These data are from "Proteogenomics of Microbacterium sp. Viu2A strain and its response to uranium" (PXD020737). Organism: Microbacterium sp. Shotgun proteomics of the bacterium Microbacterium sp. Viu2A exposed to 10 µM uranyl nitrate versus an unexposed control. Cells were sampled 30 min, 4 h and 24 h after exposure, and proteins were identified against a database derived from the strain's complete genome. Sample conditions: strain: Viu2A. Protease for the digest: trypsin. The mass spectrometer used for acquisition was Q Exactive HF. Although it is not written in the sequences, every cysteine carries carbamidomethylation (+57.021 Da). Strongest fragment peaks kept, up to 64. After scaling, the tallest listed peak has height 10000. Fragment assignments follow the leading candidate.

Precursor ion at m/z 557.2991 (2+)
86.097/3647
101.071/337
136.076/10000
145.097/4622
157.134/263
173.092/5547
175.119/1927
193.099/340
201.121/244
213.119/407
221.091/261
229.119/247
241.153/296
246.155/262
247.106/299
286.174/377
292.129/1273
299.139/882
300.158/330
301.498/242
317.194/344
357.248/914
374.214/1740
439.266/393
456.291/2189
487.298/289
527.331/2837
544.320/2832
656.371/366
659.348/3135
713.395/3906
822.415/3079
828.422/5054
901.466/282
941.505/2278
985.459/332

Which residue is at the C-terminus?
The residue is arginine (R).

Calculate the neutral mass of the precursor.
1112.584 Da [(m/z − 1.00728) × 2].

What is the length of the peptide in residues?
11 residues.

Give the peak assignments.
86.097 immonium L/I; 145.097 a2; 173.092 b2; 175.119 y1; 201.121 int(LD-CO); 229.119 int(LD); 286.174 b3; 300.158 int(ALD); 439.266 y4-NH3; 456.291 y4; 527.331 y5; 656.371 y6; 713.395 y7; 828.422 y8; 941.505 y9

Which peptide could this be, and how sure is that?
TALDGEAPAIR
Est. probability: 85%
Close rivals: TAIDGEAPAIR (15%)
The I/L forms fit the peaks equally well.

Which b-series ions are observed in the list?
b2 and b3.

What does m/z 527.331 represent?
m/z 527.331 is due to y5, that is, the last 5 residues (APAIR), charge 1+.

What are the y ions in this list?
y1, y4, y5, y6, y7, y8 and y9.